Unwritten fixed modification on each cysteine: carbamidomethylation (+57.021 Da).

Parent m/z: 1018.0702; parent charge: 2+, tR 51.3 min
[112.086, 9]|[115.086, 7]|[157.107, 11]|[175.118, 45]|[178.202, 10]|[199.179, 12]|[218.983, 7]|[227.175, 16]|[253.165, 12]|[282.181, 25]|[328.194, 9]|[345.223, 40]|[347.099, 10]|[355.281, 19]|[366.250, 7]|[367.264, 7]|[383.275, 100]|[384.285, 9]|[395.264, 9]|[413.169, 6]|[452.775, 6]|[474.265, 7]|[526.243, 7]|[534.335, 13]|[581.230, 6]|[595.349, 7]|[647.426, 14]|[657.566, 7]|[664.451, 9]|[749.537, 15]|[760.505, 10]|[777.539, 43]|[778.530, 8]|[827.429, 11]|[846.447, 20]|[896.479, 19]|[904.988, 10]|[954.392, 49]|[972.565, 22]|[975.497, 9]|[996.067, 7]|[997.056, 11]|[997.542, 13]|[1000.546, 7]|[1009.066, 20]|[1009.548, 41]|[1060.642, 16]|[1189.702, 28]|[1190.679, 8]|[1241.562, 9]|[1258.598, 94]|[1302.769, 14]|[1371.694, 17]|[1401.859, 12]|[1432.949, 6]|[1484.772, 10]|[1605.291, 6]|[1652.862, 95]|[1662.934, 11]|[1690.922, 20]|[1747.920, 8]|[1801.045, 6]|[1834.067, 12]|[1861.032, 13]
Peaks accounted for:
112.086 Imm-R-NH3
157.107 y1-H2O
175.118 y1
199.179 a2
227.175 b2
282.181 internal PAL
328.194 y3-NH3
345.223 y3
347.099 internal CEG
355.281 a3
366.250 b3-NH3
383.275 b3
395.264 internal PALL
413.169 internal PGEE
474.265 y4
534.335 b5-NH3
595.349 b11^2
647.426 b6-NH3
664.451 b6
749.537 a7
760.505 b7-NH3
777.539 b7
846.447 y7
896.479 y16-NH3^2
904.988 y16^2
975.497 y8
1009.066 prec-H2O^2
1009.548 prec-NH3^2
1060.642 b10
1189.702 b11
1241.562 y11-NH3
1258.598 y11
1302.769 b12
1371.694 y12
1401.859 b13
1484.772 y13
1652.862 y15
1690.922 b15
1747.920 b16
1861.032 b17
Likeliest peptide: ILRPALLPGEEIVCEGLR
Match confidence: 99%
Lower-ranked matches: nothing close
PTMs: only the fixed ones
Share of listed intensity explained: 78%
Backbone bonds with an ion: 13 of 17

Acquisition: Experimental condition: run type: standard. Ions fragmented via HCD. Sample: chemically synthesised peptides.